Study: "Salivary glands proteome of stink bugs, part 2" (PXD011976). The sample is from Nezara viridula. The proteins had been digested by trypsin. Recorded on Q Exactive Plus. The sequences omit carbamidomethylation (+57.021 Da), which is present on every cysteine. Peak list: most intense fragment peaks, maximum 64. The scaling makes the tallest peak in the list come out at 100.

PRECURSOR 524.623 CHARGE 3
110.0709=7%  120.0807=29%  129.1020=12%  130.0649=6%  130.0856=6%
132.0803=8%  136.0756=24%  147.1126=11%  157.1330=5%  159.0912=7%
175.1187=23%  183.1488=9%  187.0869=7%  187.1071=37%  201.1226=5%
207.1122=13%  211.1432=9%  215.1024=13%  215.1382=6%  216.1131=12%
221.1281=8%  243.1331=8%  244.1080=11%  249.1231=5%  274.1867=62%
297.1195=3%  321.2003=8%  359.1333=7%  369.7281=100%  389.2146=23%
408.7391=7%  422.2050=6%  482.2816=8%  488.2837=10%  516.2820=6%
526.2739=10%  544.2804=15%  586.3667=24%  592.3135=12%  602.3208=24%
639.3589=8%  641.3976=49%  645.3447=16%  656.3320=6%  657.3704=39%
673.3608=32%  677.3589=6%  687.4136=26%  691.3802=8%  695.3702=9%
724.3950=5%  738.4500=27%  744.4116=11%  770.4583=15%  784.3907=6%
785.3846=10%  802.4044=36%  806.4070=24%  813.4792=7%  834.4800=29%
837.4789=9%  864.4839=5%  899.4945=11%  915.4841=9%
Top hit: KWQTLIEANVDVR
Probability correct: 99%
Other possibilities: -
Elemental formula: C70H114N20O21
Bonds covered: 9 of 12
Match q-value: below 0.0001
From protein: Small ribosomal subunit protein eS1 (NEZAVI_LOCUS6918, A0A9P0H7P5)
Species: Nezara viridula
Measured neutral mass: 1570.847 Da
Stretches of unproven order: K1-T4
Peaks accounted for: imm W at 159.09; y1+ at 175.12; y2+ at 274.19; y3+ at 389.21; y4+ at 488.28; b4-H2O+ at 526.27; b4+ at 544.28; y5+ at 602.32; b5-H2O+ at 639.36; y6-NH3+ at 656.33; b5+ at 657.37; y6+ at 673.36; b6+ at 770.46; y7-H2O+ at 784.39; y7-NH3+ at 785.38; y7+ at 802.40; b7+ at 899.49; y8+ at 915.48
Probably co-isolated: GWDVGLSGMK/2 at m/z 525.26, with y1+ at 147.11; b2+ at 244.11; b3+ at 359.13; y4+ at 422.21; y6+ at 592.31; y7+ at 691.38; y8+ at 806.41